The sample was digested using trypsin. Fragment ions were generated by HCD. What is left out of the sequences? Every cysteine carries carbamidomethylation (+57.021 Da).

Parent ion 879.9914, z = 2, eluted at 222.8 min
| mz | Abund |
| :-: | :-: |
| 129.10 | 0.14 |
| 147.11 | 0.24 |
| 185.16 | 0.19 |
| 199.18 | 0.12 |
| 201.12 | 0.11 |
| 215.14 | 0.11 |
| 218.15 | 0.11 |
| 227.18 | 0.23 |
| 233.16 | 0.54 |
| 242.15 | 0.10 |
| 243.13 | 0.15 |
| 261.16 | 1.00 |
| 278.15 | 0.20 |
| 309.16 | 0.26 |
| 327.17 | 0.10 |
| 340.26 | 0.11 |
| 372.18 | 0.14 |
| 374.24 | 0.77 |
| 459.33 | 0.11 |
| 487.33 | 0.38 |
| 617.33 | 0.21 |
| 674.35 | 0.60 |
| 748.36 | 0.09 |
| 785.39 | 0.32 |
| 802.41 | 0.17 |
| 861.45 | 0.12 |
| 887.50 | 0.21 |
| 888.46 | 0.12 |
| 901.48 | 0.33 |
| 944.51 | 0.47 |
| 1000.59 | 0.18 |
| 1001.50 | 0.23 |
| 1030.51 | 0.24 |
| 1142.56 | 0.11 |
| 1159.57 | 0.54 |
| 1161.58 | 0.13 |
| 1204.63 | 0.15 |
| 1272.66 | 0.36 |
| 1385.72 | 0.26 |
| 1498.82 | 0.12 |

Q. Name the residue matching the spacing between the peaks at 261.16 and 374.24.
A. The gap is 113.08, which matches leucine or isoleucine (L/I), residue mass 113.08.

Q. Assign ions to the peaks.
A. [(129.10, "y1-H2O"), (147.11, "y1"), (199.18, "internal IL-CO"), (215.14, "internal LE-CO"), (227.18, "internal IL"), (233.16, "a2"), (243.13, "internal LE"), (261.16, "b2"), (278.15, "y2"), (340.26, "internal ILL"), (372.18, "internal LEE"), (374.24, "b3"), (459.33, "a4"), (487.33, "b4"), (617.33, "y5"), (674.35, "y6"), (785.39, "y7-NH3"), (802.41, "y7"), (901.48, "y8"), (1030.51, "y9"), (1159.57, "y10"), (1272.66, "y11"), (1498.82, "y13")]

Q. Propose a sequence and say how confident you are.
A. {"IFILLEEVQGPLEMK": "confident, 99%"}

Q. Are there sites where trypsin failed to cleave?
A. Count: 0.

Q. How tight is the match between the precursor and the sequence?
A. The deviation from the calculated m/z of 879.9891 is +2.6 ppm.

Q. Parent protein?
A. Integrator complex subunit 6-like (INTS6L, Q5JSJ4), residues 799 to 813.